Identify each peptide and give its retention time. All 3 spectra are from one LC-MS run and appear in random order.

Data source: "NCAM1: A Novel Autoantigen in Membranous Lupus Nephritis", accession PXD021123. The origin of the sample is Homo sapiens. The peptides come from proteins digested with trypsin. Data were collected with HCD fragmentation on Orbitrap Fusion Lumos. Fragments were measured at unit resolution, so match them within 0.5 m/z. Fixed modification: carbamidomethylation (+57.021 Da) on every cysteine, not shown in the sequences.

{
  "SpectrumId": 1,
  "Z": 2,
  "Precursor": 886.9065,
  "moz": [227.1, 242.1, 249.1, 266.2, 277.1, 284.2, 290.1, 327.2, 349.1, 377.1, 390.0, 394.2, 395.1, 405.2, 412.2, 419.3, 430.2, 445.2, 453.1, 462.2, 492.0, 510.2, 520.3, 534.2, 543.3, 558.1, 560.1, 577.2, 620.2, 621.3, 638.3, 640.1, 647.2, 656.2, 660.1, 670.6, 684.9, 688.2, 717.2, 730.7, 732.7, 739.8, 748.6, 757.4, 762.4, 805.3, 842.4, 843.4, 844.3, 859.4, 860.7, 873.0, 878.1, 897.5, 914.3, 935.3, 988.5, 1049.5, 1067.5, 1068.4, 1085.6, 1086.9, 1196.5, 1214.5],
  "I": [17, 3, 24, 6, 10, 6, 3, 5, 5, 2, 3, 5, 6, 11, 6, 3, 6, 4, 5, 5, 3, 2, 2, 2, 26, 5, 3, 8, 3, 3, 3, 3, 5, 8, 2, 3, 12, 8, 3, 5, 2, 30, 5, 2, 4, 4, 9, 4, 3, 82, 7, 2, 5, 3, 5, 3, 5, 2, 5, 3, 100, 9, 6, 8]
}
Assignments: y2+ +DR at 290.1 | y4+ +TE at 520.3 | y5+ +G at 577.2 | y7+ +GQ at 762.4 | y8+ +P at 859.4 | y8++ at 430.2 | y9+ +E at 988.5 | y10+ +P at 1085.6 | y10++ at 543.3 | y11+ +E at 1214.5 | y12++ +P at 656.2 | y13++ +G at 684.9 | b2+ +YL at 277.1 | b3+ +Q at 405.2 | b4+ +G at 462.2 | y5-NH3+ at 560.1 | y8-NH3+ at 842.4 | y14-H2O++ at 739.8 | b4-NH3+ at 445.2 | a2+ at 249.1 | a7+ at 757.4 | b6+ or y6-NH3+ at 688.2 | y8-NH3+ 13C at 843.4
Best candidate: YLQGPEPEPGQGTEDR
Match probability: 0.99
Other candidates: none
Elution time: 22.0 minutes

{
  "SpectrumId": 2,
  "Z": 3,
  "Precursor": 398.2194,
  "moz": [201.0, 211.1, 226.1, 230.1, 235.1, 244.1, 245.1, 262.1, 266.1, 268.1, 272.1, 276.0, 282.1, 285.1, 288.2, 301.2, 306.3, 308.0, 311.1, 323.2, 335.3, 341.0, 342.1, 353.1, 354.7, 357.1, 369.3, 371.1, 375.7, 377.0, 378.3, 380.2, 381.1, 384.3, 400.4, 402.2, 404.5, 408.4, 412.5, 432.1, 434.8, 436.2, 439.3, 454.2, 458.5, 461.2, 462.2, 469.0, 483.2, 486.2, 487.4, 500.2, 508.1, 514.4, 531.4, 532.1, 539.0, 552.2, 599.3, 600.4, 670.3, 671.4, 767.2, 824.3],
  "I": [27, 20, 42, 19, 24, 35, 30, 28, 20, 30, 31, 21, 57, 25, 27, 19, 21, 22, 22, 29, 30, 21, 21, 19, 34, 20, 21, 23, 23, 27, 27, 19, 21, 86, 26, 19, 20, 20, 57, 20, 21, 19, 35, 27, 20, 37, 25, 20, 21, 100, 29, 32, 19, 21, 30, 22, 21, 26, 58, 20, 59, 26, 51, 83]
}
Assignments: y2+ +SR at 262.1 | y4+ +SH at 486.2 | y5+ +L at 599.3 | y6+ +A at 670.3 | y7+ +P at 767.2 | y7++ at 384.3 | y8+ +G at 824.3 | y8++ at 412.5 | y9++ +P at 461.2 | b3+ +LGT at 272.1 | b8++ at 354.7 | y3-H2O+ at 381.1 | a3+ at 244.1 | y5+ 13C at 600.4 | y6+ 13C at 671.4
Best candidate: LGTPGPALSHSR
Match probability: 0.99
Other candidates: none
Elution time: 14.9 minutes

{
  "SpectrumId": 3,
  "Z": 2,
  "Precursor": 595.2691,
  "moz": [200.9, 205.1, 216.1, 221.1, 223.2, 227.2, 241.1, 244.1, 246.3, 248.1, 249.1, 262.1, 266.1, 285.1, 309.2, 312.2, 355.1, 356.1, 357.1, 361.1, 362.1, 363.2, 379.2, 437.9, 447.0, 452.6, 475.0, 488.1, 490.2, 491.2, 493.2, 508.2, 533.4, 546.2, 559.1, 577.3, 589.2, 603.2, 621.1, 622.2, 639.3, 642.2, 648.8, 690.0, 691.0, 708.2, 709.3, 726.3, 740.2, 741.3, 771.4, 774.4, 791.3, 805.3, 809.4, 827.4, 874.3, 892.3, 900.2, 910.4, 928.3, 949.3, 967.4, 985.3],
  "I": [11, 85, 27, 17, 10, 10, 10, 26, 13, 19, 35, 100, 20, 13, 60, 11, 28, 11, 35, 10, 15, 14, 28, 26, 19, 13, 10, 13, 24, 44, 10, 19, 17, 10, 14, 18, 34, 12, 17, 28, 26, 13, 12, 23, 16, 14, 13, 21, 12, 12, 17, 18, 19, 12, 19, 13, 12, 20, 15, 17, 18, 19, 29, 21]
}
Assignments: y1+ +W at 205.1 | y2+ +G at 262.1 | b2+ +QH at 266.1 | b3+ +I at 379.2 | b4+ +E at 508.2 | b5+ +M at 639.3 | b6+ +S at 726.3 | b7+ +T at 827.4 | b8+ +T at 928.3 | y2-H2O+ at 244.1 | b2-H2O+ at 248.1 | b2-NH3+ at 249.1 | b3-H2O+ at 361.1 | b3-NH3+ at 362.1 | b4-H2O+ at 490.2 | b4-NH3+ at 491.2 | b7-H2O+ at 809.4 | b8-H2O+ at 910.4 | b9-H2O+ at 967.4
Best candidate: QHIEMSTTGW
Match probability: 0.99
Other candidates: none
Elution time: 33.0 minutes